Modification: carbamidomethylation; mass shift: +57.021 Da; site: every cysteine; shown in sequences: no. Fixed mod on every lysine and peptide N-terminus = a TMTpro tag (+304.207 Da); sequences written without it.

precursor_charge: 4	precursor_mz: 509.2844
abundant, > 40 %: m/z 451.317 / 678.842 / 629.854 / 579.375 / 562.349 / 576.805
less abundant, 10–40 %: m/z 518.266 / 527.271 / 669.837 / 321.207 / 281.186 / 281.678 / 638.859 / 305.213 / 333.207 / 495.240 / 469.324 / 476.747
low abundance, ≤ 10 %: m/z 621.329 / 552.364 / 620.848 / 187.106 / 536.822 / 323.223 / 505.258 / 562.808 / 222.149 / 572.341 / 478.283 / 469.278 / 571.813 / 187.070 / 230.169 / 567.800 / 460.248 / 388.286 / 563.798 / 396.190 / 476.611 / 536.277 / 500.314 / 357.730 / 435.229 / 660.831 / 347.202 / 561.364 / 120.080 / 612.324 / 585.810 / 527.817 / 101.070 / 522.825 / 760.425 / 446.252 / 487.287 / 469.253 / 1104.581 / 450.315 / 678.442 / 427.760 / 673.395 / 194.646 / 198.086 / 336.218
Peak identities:
y1 +K 451.317
y2 +Q 579.375
y3 +V 678.442
b5++ 435.229
b7++ +TT 536.277
b8++ +V 585.810
b9++ +A 621.329
b10++ +D 678.842
y2-H2O 561.364
y2-NH3 562.349
y2-NH3++ 281.678
y10-NH3++ 638.859
b4-H3PO4++ 357.730
b6-H2O++ 476.747
b7-H3PO4++ 487.287
b7-H2O++ 527.271
b8-H3PO4++ 536.822
b8-H2O++ 576.805
b9-H3PO4++ 572.341
b9-H2O++ 612.324
b10-H3PO4++ 629.854
b10-H2O++ 669.837
int. AD 187.070
imm. Q 101.070
whole tag 305.213
Potential peptides:
- RLS[Phospho]AGTTVADVQK | 0.90
Modifications: phosphorylation on S3 | Molecular formula: C72[13C]14H151N20[15N]4O29P | Monoisotopic mass: 2033.1168 Da | Precursor mass error: -4.1 ppm | Share of listed intensity explained: 65% | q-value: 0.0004 | Neutral mass: 2033.108 Da | Order not fixed by the main ion series: R1-G5

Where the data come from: Phosphoproteomics runs (pSer/pThr/pTyr) of TMT-labelled multiplexed samples, acquired in several TMT batches, each fractionated before LC-MS. Experimental condition: fraction: 6. Protein digestion was performed with trypsin. The spectra were recorded with HCD fragmentation.